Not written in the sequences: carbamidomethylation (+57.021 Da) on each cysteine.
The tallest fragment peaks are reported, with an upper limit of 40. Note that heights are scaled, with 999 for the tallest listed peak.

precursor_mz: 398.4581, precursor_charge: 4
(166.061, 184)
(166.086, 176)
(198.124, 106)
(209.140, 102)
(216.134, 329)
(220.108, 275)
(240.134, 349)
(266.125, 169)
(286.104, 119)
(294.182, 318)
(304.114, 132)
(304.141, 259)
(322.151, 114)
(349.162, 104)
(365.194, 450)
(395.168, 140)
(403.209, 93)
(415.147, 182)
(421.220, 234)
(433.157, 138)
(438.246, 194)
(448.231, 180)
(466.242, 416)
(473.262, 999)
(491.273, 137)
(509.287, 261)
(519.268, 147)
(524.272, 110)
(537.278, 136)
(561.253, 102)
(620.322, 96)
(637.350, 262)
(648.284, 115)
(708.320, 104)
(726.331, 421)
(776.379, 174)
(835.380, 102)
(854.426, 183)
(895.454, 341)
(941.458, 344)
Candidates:
* VHQTAISKSDTEKF (very high, 99%)
Mods: none
Molecular formula: C69H111N19O24
Theoretical neutral mass: 1589.8049 Da
Organism: Caenorhabditis elegans
Matched peaks:
(166.061, 184) <?>
(166.086, 176) <y1>
(198.124, 106) <?>
(209.140, 102) <a2>
(216.134, 329) <?>
(220.108, 275) <?>
(240.134, 349) <?>
(266.125, 169) <?>
(286.104, 119) <SDT-H2O internal>
(294.182, 318) <y2>
(304.114, 132) <SDT internal>
(304.141, 259) <?>
(322.151, 114) <?>
(349.162, 104) <?>
(365.194, 450) <b3>
(395.168, 140) <?>
(403.209, 93) <?>
(415.147, 182) <?>
(421.220, 234) <?>
(433.157, 138) <SDTE internal>
(438.246, 194) <a4>
(448.231, 180) <b4-H2O>
(466.242, 416) <b4>
(473.262, 999) <?>
(491.273, 137) <?>
(509.287, 261) <a5>
(519.268, 147) <b5-H2O>
(524.272, 110) <y4>
(537.278, 136) <b5>
(561.253, 102) <?>
(620.322, 96) <?>
(637.350, 262) <?>
(648.284, 115) <?>
(708.320, 104) <y6-H2O>
(726.331, 421) <y6>
(776.379, 174) <?>
(835.380, 102) <?>
(854.426, 183) <y7>
(895.454, 341) <?>
(941.458, 344) <y8>

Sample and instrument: Biological source: Caenorhabditis elegans. The study asks whether the disordered C-terminal domain of the synaptonemal complex protein SYP-4 carries phosphorylation sites that regulate meiotic crossovers in C. elegans. HA-tagged SYP-4 was immunoprecipitated from meiotic nuclei of synchronised young adults (three biological replicates; two trypsin-digested, one chymotrypsin-digested) and analysed for phosphosites. There are no treatment or genotype comparisons. The sample: strain: syp-4::ha(ie29); gfp::cosa-1(meIs8); genotype: HA-tagged SYP-4, GFP-tagged COSA-1; material: meiotic nuclei from germline; time: young adult (48 hours after L1); medium: peptone-enriched nematode growth medium with E. coli OP50; treatment: bait: anti-HA antibody (SYP-4::HA); extract: anti-HA immunoprecipitation, in-gel digestion. Protein digestion was performed with chymotrypsin.